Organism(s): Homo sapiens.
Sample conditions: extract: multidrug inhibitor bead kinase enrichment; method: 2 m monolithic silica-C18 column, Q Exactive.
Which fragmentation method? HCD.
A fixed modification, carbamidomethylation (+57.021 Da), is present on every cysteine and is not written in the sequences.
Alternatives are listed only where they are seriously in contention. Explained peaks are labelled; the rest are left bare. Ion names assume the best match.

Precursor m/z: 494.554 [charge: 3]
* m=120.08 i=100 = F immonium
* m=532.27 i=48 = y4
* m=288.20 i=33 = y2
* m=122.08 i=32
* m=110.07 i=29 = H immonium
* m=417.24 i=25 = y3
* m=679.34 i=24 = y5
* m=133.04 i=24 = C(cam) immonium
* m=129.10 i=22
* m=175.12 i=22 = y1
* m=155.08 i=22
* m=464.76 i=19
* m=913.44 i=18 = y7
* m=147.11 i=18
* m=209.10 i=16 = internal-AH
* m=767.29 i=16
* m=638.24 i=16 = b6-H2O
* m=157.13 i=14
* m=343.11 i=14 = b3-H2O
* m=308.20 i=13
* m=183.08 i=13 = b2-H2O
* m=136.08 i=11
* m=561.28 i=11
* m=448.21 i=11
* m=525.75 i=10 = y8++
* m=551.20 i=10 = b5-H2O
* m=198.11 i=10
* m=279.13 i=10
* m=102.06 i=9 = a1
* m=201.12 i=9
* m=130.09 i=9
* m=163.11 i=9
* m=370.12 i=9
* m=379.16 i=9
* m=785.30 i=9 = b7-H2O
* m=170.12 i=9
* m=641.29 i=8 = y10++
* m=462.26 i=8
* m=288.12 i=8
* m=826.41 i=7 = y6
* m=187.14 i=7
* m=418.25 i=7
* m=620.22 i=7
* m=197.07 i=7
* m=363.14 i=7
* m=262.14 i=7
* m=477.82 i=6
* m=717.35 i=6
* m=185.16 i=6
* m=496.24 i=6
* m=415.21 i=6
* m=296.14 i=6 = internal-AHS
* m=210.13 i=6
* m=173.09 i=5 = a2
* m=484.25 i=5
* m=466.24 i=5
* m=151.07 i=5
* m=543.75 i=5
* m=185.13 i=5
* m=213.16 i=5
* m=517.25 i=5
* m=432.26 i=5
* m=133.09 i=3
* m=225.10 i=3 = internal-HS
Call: EACAHSFFDELR (99%)
Modified residues: only the fixed ones
Elemental formula: C64H92N18O21S
Calculated monoisotopic mass: 1480.6405 Da
Cleavages seen: 9 of 11